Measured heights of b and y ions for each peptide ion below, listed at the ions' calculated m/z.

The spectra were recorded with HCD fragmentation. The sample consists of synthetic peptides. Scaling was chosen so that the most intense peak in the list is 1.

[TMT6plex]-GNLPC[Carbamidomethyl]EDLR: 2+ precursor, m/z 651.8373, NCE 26
175.119   0.07 "y1"
287.192   0.02 "b1"
288.203   1.00 "y2"
401.235   0.04 "b2"
403.230   0.03 "y3"
514.319   0.14 "b3"
771.402   0.01 "b5"
789.356   0.05 "y6"
900.445   0.03 "b6"
902.440   0.01 "y7"
1015.472   0.54 "b7"
1016.483   0.17 "y8"
1128.556   0.03 "b8"

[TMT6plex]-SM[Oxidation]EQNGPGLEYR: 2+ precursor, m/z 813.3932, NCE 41
175.119   0.74 "y1"
317.202   0.41 "b1"
338.182   1.00 "y2"
464.238   0.04 "b2"
467.225   0.09 "y3"
580.309   0.06 "y4"
593.280   0.05 "b3"
637.330   0.04 "y5"
721.339   0.09 "b4"
734.383   0.24 "y6"
791.405   0.29 "y7"
835.382   0.05 "b5"
892.403   0.07 "b6"
905.448   0.17 "y8"
1033.506   0.25 "y9"
1046.477   0.04 "b8"
1159.562   0.06 "b9"
1162.549   0.17 "y10"
1288.604   0.03 "b10"

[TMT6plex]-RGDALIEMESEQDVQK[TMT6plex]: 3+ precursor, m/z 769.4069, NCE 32
252.671   0.02 "y2^2"
279.664   0.27 "b3^2"
315.182   0.07 "b4^2"
371.724   0.23 "b5^2"
376.276   0.82 "y1"
386.271   0.05 "b1"
423.748   0.02 "y5^2"
428.266   0.25 "b6^2"
492.787   0.89 "b7^2"
504.334   1.00 "y2"
558.320   0.48 "b3"
603.403   0.61 "y3"
622.829   0.57 "b9^2"
629.357   0.05 "b4"
666.345   0.25 "b10^2"
718.430   0.64 "y4"
730.866   0.25 "b11^2"
742.441   0.20 "b5"
794.896   0.16 "b12^2"
846.488   0.36 "y5"
852.409   0.50 "b13^2"
855.525   0.18 "b6"
901.943   0.07 "b14^2"
965.973   0.02 "b15^2"
975.531   0.16 "y6"
984.568   0.34 "b7"
1062.563   0.23 "y7"
1115.608   0.09 "b8"
1191.605   0.09 "y8"
1244.651   0.11 "b9"
1322.646   0.05 "y9"
1331.683   0.02 "b10"
1451.689   0.02 "y10"
1460.725   0.07 "b11"

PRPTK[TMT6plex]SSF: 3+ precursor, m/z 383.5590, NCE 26
166.086   0.89 "y1"
253.118   0.24 "y2"
254.161   0.40 "b2"
405.263   0.85 "b5^2"
448.258   0.13 "y6^2"
448.779   0.66 "b6^2"
492.295   1.00 "b7^2"
526.309   0.12 "y7^2"

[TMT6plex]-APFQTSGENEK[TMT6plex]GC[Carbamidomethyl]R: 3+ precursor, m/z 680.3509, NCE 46
175.119   0.40 "y1"
301.207   1.00 "b1"
335.150   0.05 "y2"
375.218   0.09 "y4^2"
392.171   0.14 "y3"
398.260   0.14 "b2"
496.761   0.05 "y6^2"
545.328   0.43 "b3"
589.793   0.01 "y8^2"
633.309   0.03 "y9^2"
683.833   0.04 "y10^2"
747.862   0.03 "y11^2"
749.429   0.09 "y4"
774.435   0.03 "b5"
821.396   0.06 "y12^2"
861.467   0.06 "b6"
869.923   0.04 "y13^2"
878.472   0.03 "y5"
918.488   0.02 "b7"
992.514   0.07 "y6"
1121.557   0.02 "y7"
1161.574   0.04 "b9"
1178.578   0.07 "y8"
1265.611   0.09 "y9"
1290.616   0.01 "b10"
1366.658   0.08 "y10"
1494.717   0.04 "y11"

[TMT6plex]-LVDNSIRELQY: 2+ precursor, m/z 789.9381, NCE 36
182.081   0.04 "y1"
310.140   0.04 "y2"
343.254   0.53 "b1"
442.323   0.21 "b2"
514.309   0.19 "b7^2"
557.350   0.70 "b3"
578.830   0.18 "b8^2"
635.372   0.14 "b9^2"
671.393   0.23 "b4"
699.401   0.28 "b10^2"
758.425   0.54 "b5"
821.452   0.08 "y6"
871.509   0.20 "b6"
908.484   0.11 "y7"
1022.527   1.00 "y8"
1027.610   0.02 "b7"
1137.553   0.28 "y9"
1156.652   0.02 "b8"
1236.622   0.46 "y10"
1269.736   0.01 "b9"

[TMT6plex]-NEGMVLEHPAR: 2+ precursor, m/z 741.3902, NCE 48
175.119   1.00 "y1"
246.156   0.07 "y2"
343.209   0.53 "y3"
344.213   0.43 "b1"
473.256   0.31 "b2"
480.268   0.57 "y4"
530.277   0.57 "b3"
661.318   0.98 "b4"
760.386   0.68 "b5"
873.470   0.32 "b6"
1002.513   0.18 "b7"
1009.525   0.12 "y9"

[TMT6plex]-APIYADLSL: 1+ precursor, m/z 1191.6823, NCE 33
219.134   0.02 "y2"
301.207   0.86 "b1"
398.260   0.18 "b2"
511.344   0.50 "b3"
674.407   0.46 "b4"
681.345   0.02 "y6"
745.445   0.24 "b5"
860.472   1.00 "b6"
891.482   0.09 "y8"
973.556   0.24 "b7"
1060.588   0.14 "b8"

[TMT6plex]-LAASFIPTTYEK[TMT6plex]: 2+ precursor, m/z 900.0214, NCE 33
343.254   0.41 "b1"
376.276   0.34 "y1"
414.291   0.37 "b2"
484.269   0.02 "y6^2"
485.328   0.34 "b3"
505.318   0.14 "y2"
572.361   0.33 "b4"
668.382   0.11 "y3"
719.429   0.60 "b5"
769.429   0.09 "y4"
832.513   0.70 "b6"
870.477   0.04 "y5"
967.530   1.00 "y6"
1030.613   0.02 "b8"
1080.614   0.13 "y7"
1131.661   0.02 "b9"
1227.682   0.07 "y8"
1314.714   0.09 "y9"
1385.751   0.06 "y10"
1423.767   0.02 "b11"
1456.788   0.07 "y11"

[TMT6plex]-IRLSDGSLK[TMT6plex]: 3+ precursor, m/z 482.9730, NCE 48
245.184   0.01 "y2^2"
250.181   0.36 "b2^2"
306.723   0.04 "b3^2"
343.254   0.39 "b1"
350.239   0.08 "b4^2"
376.276   1.00 "y1"
407.753   0.39 "b5^2"
436.264   0.06 "b6^2"
479.780   0.07 "b7^2"
489.360   0.23 "y2"
499.355   0.06 "b2"
536.322   0.01 "b8^2"
576.392   0.08 "y3"
633.413   0.18 "y4"
699.471   0.03 "b4"
748.440   0.03 "y5"
814.498   0.13 "b5"
835.472   0.03 "y6"
871.520   0.03 "b6"
948.556   0.02 "y7"
958.552   0.03 "b7"
1071.636   0.01 "b8"

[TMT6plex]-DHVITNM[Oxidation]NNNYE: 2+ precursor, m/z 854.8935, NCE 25
311.124   0.06 "y2"
345.197   0.05 "b1"
425.167   0.04 "y3"
482.256   0.08 "b2"
528.771   0.03 "b7^2"
581.324   0.29 "b3"
585.792   0.06 "b8^2"
642.814   0.25 "b9^2"
653.253   0.06 "y5"
682.799   0.05 "y11^2"
694.409   0.55 "b4"
699.835   0.76 "b10^2"
781.367   1.00 "b11^2"
795.456   0.16 "b5"
800.288   0.04 "y6"
909.499   0.11 "b6"
914.331   0.06 "y7"
1015.379   0.12 "y8"
1056.535   0.09 "b7"
1128.463   0.05 "y9"
1170.578   0.06 "b8"
1284.620   0.04 "b9"

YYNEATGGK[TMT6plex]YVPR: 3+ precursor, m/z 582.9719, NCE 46
175.119   1.00 "y1"
272.172   0.84 "y2"
327.134   0.17 "b2"
371.240   0.15 "y3"
441.177   0.10 "b3"
474.795   0.09 "y6^2"
503.306   0.39 "y7^2"
534.303   0.21 "y4"
553.830   0.52 "y8^2"
589.348   0.63 "y9^2"
653.869   0.16 "y10^2"
710.891   0.27 "y11^2"
1005.604   0.10 "y7"
1106.652   0.11 "y8"

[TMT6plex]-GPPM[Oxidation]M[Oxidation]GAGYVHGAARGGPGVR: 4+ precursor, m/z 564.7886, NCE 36
175.119   0.10 "y1"
287.192   0.29 "b1"
345.525   0.09 "y11^3"
378.548   0.03 "y12^3"
384.244   0.31 "b2"
420.744   0.01 "y9^2"
428.262   0.01 "y4"
432.902   0.02 "y13^3"
449.254   0.18 "y10^2"
451.909   0.05 "y14^3"
475.588   0.03 "y15^3"
481.297   0.01 "b3"
485.283   0.01 "y5"
494.596   0.02 "y16^3"
517.784   0.35 "y11^2"
542.305   0.04 "y6"
543.607   0.02 "y17^3"
567.318   0.26 "y12^2"
628.333   0.31 "b4"
648.850   0.16 "y13^2"
677.360   1.00 "y14^2"
712.879   0.32 "y15^2"
741.390   0.70 "y16^2"
814.907   0.14 "y17^2"
888.425   0.01 "y18^2"
903.427   0.01 "b7"
960.448   0.03 "b8"